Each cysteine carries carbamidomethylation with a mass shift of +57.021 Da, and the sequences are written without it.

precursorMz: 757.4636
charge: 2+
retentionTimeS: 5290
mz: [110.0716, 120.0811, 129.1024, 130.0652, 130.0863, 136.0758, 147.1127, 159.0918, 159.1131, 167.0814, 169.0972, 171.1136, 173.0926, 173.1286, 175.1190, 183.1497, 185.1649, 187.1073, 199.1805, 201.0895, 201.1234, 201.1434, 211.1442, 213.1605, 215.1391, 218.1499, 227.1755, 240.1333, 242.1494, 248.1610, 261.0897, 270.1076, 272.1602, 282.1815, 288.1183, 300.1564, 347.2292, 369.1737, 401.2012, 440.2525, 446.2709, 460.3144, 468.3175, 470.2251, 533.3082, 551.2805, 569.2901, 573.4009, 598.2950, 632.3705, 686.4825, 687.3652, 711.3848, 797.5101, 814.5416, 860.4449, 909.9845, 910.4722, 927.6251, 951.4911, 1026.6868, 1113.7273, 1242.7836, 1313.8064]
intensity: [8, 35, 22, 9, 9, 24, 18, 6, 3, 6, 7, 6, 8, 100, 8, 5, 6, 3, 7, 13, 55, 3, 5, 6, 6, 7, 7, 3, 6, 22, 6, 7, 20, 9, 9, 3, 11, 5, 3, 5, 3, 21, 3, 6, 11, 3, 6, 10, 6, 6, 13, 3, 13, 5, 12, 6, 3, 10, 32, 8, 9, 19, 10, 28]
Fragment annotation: [(147.1127, "y1"), (248.1610, "y2"), (347.2292, "y3"), (460.3144, "y4"), (573.4009, "y5"), (686.4825, "y6"), (814.5416, "y7"), (927.6251, "y8"), (1026.6868, "y9"), (1113.7273, "y10"), (1313.8064, "y12"), (201.1234, "b2"), (272.1602, "b3"), (401.2012, "b4"), (129.1024, "y1-H2O"), (130.0863, "y1-NH3"), (797.5101, "y7-NH3"), (470.2251, "b5-H2O"), (569.2901, "b6-H2O"), (173.1286, "a2"), (159.1131, "internal-SV-CO"), (169.0972, "internal-SV-H2O"), (171.1136, "internal-VA"), (173.0926, "internal-AE-CO"), (185.1649, "internal-VL-CO"), (187.1073, "internal-SV"), (199.1805, "internal-LI-CO"), (201.0895, "internal-AE"), (213.1605, "internal-VL"), (227.1755, "internal-LI"), (242.1494, "internal-LQ"), (270.1076, "internal-AES-H2O"), (288.1183, "internal-AES"), (300.1564, "internal-VAE"), (468.3175, "internal-LQLI")]
ID: TVAESVLQLILVTK
Estimated confidence: 99%
Other possibilities: none close
Theoretical neutral mass: 1512.9127 Da
Mass error: -0.0 ppm
Cleavages seen: 12 of 13
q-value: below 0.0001
Source protein: Talin-1 (A0A7M7H5R8)
Protein positions: 1788-1801
Species: Nasonia vitripennis
Precursor neutral mass: 1512.913 Da

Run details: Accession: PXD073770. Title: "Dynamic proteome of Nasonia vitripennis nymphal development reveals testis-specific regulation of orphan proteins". The sample originates from Nasonia vitripennis. For digestion, trypsin was used. Spectra from Q Exactive HF.